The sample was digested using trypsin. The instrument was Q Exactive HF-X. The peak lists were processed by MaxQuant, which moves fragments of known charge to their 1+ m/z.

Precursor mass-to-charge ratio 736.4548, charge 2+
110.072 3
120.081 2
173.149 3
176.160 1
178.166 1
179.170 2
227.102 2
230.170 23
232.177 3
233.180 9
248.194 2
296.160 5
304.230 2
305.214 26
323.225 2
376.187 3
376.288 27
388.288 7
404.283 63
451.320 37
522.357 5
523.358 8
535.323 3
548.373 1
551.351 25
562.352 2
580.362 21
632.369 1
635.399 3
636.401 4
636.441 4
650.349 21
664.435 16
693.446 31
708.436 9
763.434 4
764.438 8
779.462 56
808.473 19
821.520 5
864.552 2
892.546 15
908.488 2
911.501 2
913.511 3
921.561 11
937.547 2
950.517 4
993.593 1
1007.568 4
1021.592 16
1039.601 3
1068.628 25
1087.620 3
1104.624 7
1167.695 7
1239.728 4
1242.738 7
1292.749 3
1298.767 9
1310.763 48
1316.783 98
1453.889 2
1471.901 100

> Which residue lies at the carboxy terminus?
Lysine [K].

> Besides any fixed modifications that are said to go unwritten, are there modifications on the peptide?
Yes. To be listed: a TMTpro tag on the N-terminus and a TMTpro tag on K7.

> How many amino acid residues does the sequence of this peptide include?
Peptide length = 7 residues.

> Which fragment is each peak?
[(451.32, "y1+ +K[TMTpro]"), (580.36, "y2+ +E"), (693.45, "y3+ +I"), (808.47, "y4+ +D"), (921.56, "y5+ +L"), (1068.63, "y6+ +F"), (404.28, "b1+ +[TMTpro]-V"), (551.35, "b2+ +F"), (664.44, "b3+ +L"), (779.46, "b4+ +D"), (892.55, "b5+ +I"), (1021.59, "b6+ +E"), (562.35, "y2-H2O+"), (376.29, "a1+"), (523.36, "a2+"), (636.44, "a3+"), (864.55, "a5+"), (993.59, "a6+"), (1471.90, "precursor+"), (376.19, "internal FLD"), (120.08, "imm(F)"), (305.21, "intact tag")]

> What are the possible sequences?
[TMTpro]-VFLDIEK[TMTpro] (prob. 0.99)

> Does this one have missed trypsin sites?
It has none.

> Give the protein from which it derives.
Alpha-1,4 glucan phosphorylase (PYGL, A0A9F2R5Y2), residues 353 to 359.

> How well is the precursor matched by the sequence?
From the calculated m/z, 736.4544, an error of +0.5 ppm follows.

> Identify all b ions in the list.
b1, b2, b3, b4, b5 and b6.